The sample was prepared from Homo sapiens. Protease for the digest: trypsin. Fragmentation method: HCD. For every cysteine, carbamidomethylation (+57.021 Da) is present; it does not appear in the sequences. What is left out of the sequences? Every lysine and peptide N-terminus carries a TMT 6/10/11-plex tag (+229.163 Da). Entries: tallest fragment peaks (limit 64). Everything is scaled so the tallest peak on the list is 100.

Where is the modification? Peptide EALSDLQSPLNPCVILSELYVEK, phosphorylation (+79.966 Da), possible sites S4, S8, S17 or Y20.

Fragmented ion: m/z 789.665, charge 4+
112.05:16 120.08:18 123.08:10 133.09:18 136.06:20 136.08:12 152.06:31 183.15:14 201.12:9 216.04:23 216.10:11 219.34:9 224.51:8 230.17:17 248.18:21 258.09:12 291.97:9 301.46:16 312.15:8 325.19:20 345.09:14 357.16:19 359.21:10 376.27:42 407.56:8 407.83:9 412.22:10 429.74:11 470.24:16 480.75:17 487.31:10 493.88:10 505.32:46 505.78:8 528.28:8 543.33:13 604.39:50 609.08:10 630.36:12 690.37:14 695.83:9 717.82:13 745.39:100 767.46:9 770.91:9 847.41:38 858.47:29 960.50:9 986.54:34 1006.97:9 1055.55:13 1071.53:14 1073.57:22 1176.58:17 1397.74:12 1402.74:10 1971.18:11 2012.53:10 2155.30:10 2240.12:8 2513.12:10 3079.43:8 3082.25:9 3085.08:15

On the basis of y5²⁺ at 480.75, y4 at 847.41 and y5 at 960.50, the site that fits is Y20, not S17. Judged by y5²⁺ at 480.75, y4 at 847.41 and b8 at 1073.57, the fit is to Y20 and not to S8. b5 at 745.39, y4 at 847.41 and b7 at 986.54 will fit Y20 but will not fit S4. Site assignment: Y20 (EALSDLQSPLNPCVILSELY[Phospho]VEK).

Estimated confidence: 99%
Assignments: 376.27 [y1], 505.32 [y2], 604.39 [y3], 847.41 [y4], 960.50 [y5], 480.75 [y5²⁺], 1176.58 [y7], 1402.74 [y9], 359.21 [b1], 543.33 [b3], 630.36 [b4], 745.39 [b5], 858.47 [b6], 986.54 [b7], 1073.57 [b8], 1397.74 [b11], 487.31 [y2-H2O], 1071.53 [y6-H2O], 1055.55 [b8-H2O], 201.12 [internal LS], 216.10 [internal QS], 258.09 [internal PC], 325.19 [internal PLN], 357.16 [internal PCV], 412.22 [internal SPLN], 470.24 [internal PCVI], 136.08 [imm. Y], 216.04 [imm. Y(ph)], 230.17 [tag ion]